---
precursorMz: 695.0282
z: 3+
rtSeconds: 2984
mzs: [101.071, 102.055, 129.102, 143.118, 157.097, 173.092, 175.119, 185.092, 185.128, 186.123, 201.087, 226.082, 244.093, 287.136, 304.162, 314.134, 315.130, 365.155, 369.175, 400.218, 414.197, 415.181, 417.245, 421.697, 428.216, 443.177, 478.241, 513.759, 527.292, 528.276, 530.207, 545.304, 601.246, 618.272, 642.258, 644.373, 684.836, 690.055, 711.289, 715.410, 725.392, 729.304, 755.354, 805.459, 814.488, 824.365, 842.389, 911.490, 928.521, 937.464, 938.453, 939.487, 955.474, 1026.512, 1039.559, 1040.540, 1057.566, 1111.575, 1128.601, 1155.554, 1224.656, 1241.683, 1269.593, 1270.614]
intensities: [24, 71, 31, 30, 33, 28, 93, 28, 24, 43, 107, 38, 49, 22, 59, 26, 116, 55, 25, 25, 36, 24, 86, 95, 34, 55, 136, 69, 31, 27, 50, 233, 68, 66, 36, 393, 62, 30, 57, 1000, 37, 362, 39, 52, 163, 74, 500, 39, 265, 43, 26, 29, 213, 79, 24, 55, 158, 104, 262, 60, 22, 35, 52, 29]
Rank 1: SPETDAQLIAENVAVQLER
Probability correct: 0.98
Elemental formula: C88H147N25O33
Calculated monoisotopic mass: 2082.0593 Da
Precursor error: +1.7 ppm
Share of listed intensity explained: 82%
Bond coverage: 17 of 18
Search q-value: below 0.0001
Protein match: Small ribosomal subunit protein uS3 (rpsC, B2UMT3)
Observed mass: 2082.063 Da
Identified fragments: imm(Q) = 101.071; imm(E) = 102.055; a2 = 157.097; int AE-CO = 173.092; y1 = 175.119; b2 = 185.092; int IA = 185.128; int AE = 201.087; int EN-H2O = 226.082; int EN = 244.093; y2-NH3 = 287.136; y2 = 304.162; b3 = 314.134; int DAQ = 315.130; y3-NH3 = 400.218; int AENV = 414.197; b4 = 415.181; y3 = 417.245; int DAQL = 428.216; int PETD = 443.177; y4-H2O = 527.292; y4-NH3 = 528.276; b5 = 530.207; y4 = 545.304; b6 = 601.246; y5 = 644.373; b7-H2O = 711.289; y6 = 715.410; b7 = 729.304; b8 = 842.389; y8-NH3 = 911.490; y8 = 928.521; b9-H2O = 937.464; b9-NH3 = 938.453; b9 = 955.474; b10 = 1026.512; y9-H2O = 1039.559; y9-NH3 = 1040.540; y9 = 1057.566; y10-NH3 = 1111.575; y10 = 1128.601; b11 = 1155.554; y11-NH3 = 1224.656; y11 = 1241.683; b12 = 1269.593

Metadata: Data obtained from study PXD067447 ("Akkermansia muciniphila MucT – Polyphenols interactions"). Sampled organism(s): Akkermansia muciniphila ATCC BAA-835. Sample conditions: strain: MucT (ATCC BAA-835); material: cells; medium: basal medium; treatment: vehicle control; time: 12 h. The protease used was trypsin. Note that the data were acquired on Orbitrap Exploris 480 with HCD fragmentation.